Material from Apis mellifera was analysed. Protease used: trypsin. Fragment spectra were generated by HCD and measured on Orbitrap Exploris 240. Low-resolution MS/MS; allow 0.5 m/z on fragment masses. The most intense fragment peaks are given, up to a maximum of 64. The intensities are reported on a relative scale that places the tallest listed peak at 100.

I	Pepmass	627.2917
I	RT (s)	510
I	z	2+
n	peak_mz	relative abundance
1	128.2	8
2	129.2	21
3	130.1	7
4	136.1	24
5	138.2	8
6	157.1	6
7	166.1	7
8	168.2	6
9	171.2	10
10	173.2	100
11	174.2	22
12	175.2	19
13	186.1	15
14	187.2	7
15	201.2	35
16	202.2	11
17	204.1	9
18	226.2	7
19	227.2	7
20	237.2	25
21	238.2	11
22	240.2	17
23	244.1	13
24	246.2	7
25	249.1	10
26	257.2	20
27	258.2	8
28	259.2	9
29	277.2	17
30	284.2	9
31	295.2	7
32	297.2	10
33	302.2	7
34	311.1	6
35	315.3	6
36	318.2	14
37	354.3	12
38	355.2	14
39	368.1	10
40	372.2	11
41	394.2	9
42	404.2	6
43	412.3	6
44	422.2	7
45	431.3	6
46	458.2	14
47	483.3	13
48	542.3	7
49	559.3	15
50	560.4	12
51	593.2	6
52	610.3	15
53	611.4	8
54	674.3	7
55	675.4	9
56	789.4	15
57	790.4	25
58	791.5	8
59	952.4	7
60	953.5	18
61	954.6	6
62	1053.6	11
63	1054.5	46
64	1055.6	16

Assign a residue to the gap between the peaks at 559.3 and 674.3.
Measured gap 115.0 versus residue mass 115.0: a match to aspartate (D).

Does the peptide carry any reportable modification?
No.

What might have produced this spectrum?
1. TVTYDDQNAAR [secure]

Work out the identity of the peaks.
- Imm-Y, 136.1
- y1-H2O, 157.1
- a2, 173.2
- b2, 201.2
- y2, 246.2
- b3-H2O, 284.2
- b3, 302.2
- y4, 431.3
- y5-NH3, 542.3
- y5, 559.3
- y6, 674.3
- y7, 789.4
- y8, 952.4
- y9, 1053.6

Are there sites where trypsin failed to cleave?
None were missed.

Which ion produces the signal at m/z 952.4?
m/z 952.4, ion y8, the last 8 residues (YDDQNAAR), charge 1+.

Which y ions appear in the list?
y2, y4, y5, y6, y7, y8 and y9.

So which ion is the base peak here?
The signal at m/z 173.2 corresponds to a2, namely the first 2 residues (TV), charge 1+, minus CO.